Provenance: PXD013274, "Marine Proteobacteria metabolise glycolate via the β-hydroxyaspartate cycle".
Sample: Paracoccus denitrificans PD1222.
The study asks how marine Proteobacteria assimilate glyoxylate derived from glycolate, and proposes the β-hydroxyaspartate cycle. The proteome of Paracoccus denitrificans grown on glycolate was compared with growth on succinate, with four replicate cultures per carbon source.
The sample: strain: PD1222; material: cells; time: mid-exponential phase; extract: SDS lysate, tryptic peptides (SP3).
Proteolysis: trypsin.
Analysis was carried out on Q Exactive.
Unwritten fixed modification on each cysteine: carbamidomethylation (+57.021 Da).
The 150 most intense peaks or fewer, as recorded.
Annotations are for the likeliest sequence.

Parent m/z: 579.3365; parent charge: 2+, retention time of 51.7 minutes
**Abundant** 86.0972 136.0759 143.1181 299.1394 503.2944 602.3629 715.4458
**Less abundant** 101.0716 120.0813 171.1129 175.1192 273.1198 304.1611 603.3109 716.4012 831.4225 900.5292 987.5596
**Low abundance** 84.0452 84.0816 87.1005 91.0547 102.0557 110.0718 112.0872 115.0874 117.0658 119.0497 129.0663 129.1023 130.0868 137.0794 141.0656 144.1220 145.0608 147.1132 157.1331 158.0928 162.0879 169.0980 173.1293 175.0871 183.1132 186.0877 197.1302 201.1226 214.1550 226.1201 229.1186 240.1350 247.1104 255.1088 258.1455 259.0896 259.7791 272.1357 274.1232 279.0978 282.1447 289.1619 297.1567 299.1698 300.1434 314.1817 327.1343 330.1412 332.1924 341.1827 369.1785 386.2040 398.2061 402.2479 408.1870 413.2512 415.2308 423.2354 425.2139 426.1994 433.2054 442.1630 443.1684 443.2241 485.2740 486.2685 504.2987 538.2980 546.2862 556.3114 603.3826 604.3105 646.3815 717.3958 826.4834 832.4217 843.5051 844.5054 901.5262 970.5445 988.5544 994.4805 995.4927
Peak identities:
175.1192	y1 +R
289.1619	y2 +N
402.2479	y3 +L
503.2944	y4 +T
602.3629	y5 +V
715.4458	y6 +I
843.5051	y7 +Q
900.5292	y8 +G
987.5596	y9 +S
171.1129	b2 +GL
258.1455	b3 +S
443.2241	b5 +GQ
556.3114	b6 +I
158.0928	y1-17
272.1357	y2-17
486.2685	y4-17
826.4834	y7-17
413.2512	y7-18(2+)
485.2740	y9-18(2+)
240.1350	b3-18
297.1567	b4-18
425.2139	b5-18
426.1994	b5-17
538.2980	b6-18
143.1181	a2
415.2308	a5
117.0658	int SG-28
145.0608	int SG
173.1293	int LS-28
183.1132	int LS-18
186.0877	int GQ
201.1226	int LS
255.1088	int SGQ-18
273.1198	int SGQ
299.1698	int GQI
386.2040	int LSGQ
84.0452	imm. Q-17
86.0972	imm. L/I
101.0716	imm. Q
112.0872	imm. R-17
87.1005	imm. L/I iso1
144.1220	a2 iso1
274.1232	int SGQ iso1
504.2987	y4 iso1
844.5054	y7 iso1
901.5262	y8 iso1
988.5544	y9 iso1
First choice: GLSGQIVTLNR - 0.99
Modified residues: none
Elemental formula: C49H88N16O16
Theoretical neutral mass: 1156.6564 Da
Error: +1.7 ppm
Explained intensity: 55%
Bond coverage: 9 of 10
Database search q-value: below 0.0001
Protein: Peptidyl-dipeptidase Dcp, Metallo peptidase, MEROPS family M03A (Pden_1944, A1B3E3)
Protein positions: 206-216
Taxon: Paracoccus denitrificans
Residues whose order the peaks leave open: G1-L2
Looks chimeric with: YYDLGIEER (2+), giving y2 304.1611, b2 327.1343, y3 433.2054, b3 442.1630, y4 546.2862, y5 603.3109, y7 831.4225, y8 994.4805